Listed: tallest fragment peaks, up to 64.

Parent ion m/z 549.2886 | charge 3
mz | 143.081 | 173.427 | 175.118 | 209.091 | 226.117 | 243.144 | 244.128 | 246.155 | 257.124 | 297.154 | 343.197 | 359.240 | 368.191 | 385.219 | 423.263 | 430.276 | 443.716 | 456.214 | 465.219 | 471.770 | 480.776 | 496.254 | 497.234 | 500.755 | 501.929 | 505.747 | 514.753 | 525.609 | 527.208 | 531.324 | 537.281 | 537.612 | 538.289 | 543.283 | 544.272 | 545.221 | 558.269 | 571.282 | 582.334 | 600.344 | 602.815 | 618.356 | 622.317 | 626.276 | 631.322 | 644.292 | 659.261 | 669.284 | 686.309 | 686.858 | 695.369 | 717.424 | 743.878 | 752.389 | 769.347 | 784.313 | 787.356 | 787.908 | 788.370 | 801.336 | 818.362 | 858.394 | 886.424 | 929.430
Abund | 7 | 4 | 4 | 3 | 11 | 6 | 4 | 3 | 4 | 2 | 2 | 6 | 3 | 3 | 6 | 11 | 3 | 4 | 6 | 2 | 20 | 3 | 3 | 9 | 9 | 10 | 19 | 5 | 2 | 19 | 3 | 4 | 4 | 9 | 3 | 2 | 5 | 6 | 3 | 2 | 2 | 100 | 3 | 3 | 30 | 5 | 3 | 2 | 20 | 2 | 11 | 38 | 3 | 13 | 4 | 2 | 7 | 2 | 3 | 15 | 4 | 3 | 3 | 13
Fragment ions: 143.081: b2, 175.118: y1, 243.144: internal NK, 244.128: internal DK, 246.155: y2, 257.124: b3, 343.197: internal DKV, 359.240: y3, 368.191: b4-NH3, 385.219: b4, 423.263: y8^2, 430.276: y4, 456.214: b9-H2O^2, 465.219: b9^2, 471.770: y9-H2O^2, 480.776: y9^2, 501.929: y14^3, 505.747: b10-H2O^2, 514.753: b10^2, 525.609: y15^3, 531.324: y5, 538.289: y10^2, 543.283: parent-H2O^3, 558.269: b11^2, 571.282: b6, 600.344: y6-H2O, 602.815: y11^2, 618.356: y6, 622.317: y12-H2O^2, 631.322: y12^2, 669.284: b7-NH3, 686.309: b7, 686.858: y13-NH3^2, 695.369: y13^2, 717.424: y7, 743.878: y14-NH3^2, 752.389: y14^2, 784.313: b8-NH3, 787.908: y15^2, 801.336: b8, 929.430: b9
Ranked matches:
1. AANKGEDDKVSTALAR (secure)
Modifications: none | Molecular formula: C67H116N22O26 | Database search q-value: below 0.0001 | Protein's organism: Enterocloster citroniae

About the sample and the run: Recorded for this sample: material: cell lysate; treatment: vehicle (DMSO); time: 4 h. Protein digestion was performed with trypsin. The data come from Orbitrap Fusion.